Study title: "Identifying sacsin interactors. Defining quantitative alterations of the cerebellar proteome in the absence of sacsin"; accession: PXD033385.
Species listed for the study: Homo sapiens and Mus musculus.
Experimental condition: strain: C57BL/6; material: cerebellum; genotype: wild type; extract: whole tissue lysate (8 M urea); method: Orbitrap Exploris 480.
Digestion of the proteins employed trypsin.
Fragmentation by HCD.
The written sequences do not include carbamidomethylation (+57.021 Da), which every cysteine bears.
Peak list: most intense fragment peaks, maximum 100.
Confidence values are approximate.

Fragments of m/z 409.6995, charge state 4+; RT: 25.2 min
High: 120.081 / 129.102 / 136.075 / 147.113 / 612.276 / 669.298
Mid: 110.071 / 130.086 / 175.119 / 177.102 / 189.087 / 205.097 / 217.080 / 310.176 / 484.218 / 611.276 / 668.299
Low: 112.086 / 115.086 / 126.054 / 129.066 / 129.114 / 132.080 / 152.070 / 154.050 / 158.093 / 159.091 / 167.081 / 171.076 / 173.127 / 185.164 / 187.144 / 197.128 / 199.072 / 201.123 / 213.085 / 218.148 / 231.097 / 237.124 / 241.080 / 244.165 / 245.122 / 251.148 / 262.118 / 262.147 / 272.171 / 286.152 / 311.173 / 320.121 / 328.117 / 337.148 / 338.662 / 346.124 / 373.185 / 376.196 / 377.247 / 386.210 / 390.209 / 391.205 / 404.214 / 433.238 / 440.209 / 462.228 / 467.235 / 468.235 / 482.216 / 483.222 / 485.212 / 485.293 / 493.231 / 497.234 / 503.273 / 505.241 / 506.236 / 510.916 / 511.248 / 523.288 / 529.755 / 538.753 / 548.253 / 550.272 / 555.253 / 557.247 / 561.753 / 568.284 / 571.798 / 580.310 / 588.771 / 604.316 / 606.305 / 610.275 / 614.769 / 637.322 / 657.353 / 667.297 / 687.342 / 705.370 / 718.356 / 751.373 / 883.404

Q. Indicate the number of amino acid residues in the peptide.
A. 13 residues long.

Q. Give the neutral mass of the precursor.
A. With 1.00728 as the proton mass, (m/z − 1.00728) × 4 = 1634.769 Da.

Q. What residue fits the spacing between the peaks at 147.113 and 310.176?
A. The gap amounts to 163.063; the matching residue is tyrosine (Y) at residue mass 163.063.

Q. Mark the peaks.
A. 147.113 is y1+, 310.176 is y2+, 523.288 is y4+, 262.147 is y4++, 580.310 is y9++, 217.080 is b2+, 346.124 is b3+, 883.404 is b7+, 557.247 is b9++, 497.234 is b12+++, 129.102 is y1-H2O+, 130.086 is y1-NH3+, 503.273 is y8-NH3++, 571.798 is y9-NH3++, 637.322 is y10-NH3++, 199.072 is b2-H2O+, 328.117 is b3-H2O+, 484.218 is b8-NH3++, 548.253 is b9-H2O++, 189.087 is a2+, 110.071 is immonium H, 112.086 is immonium R-NH3, 129.114 is immonium R, 136.075 is immonium Y

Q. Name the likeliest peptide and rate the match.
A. SEEMHRLTENVYK
Reliability: secure

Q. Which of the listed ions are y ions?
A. y1, y2, y4 and y9.

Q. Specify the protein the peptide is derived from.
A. BAR/IMD domain-containing adapter protein 2 (BAIAP2, Q9UQB8, Homo sapiens), residues 6 to 18; the same sequence is also encoded elsewhere (other genes: 1).